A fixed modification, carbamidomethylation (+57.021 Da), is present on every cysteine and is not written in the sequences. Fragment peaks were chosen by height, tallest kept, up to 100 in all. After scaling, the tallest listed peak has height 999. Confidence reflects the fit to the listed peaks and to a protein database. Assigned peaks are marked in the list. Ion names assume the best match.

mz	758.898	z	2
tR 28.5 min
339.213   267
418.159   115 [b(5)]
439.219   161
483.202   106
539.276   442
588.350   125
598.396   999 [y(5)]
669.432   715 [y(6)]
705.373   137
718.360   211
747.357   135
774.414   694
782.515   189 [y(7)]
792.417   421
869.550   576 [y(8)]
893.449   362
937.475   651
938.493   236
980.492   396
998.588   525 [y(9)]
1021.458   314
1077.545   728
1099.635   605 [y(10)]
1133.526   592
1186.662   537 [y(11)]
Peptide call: SGDASTESIAPLQLK, 99%
Modified residues: none
Monoisotopic mass: 1515.7781 Da
Intensity explained: 42%
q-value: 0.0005
Stretches of unproven order: S1-A4, P11-K15

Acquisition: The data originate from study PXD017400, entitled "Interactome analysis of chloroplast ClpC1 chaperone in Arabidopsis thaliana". Source species: Arabidopsis thaliana. Proteolysis: trypsin. Instrument of acquisition: Q Exactive.